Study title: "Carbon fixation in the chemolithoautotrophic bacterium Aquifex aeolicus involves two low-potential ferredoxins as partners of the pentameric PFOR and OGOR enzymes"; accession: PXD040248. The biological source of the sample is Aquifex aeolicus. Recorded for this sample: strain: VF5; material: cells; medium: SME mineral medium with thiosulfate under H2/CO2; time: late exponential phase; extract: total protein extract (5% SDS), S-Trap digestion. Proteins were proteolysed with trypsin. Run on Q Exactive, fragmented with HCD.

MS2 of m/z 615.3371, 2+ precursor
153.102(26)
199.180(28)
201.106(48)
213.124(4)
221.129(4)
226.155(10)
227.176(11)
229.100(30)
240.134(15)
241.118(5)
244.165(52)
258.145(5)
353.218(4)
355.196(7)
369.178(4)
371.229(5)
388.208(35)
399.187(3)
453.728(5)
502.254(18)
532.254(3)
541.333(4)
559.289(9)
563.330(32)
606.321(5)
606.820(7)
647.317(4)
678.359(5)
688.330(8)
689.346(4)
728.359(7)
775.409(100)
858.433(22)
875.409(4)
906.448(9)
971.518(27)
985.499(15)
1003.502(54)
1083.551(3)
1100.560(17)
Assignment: IIPMPDYRPK (prob. 98%)
Mods: none
Calculated mass: 1228.6638 Da
Mass error: -3.4 ppm
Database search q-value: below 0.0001
Protein match: 2-oxoglutarate:ferredoxin oxidoreductase (aq_1166, O67228)
Protein positions: 98-107
Protein's organism: Aquifex aeolicus
Fragment matches:
a2	199.180
int(PM-CO)	201.106
y2-H2O	226.155
b2	227.176
int(PM)	229.100
y2	244.165
y6^2	388.208
y7^2	453.728
y8^2	502.254
int(PDYR)	532.254
y4	563.330
precursor-NH3^2	606.820
y5	678.359
y6	775.409
y7	906.448
y8-H2O	985.499
y8	1003.502
Further peaks fit a co-eluting peptide: KELGIEWEPK (2+, m/z 614.83): b2 258.145, b3 371.229, b5 541.333, y4 559.289, y5 688.330, y7 858.433, y8 971.518, y9 1100.560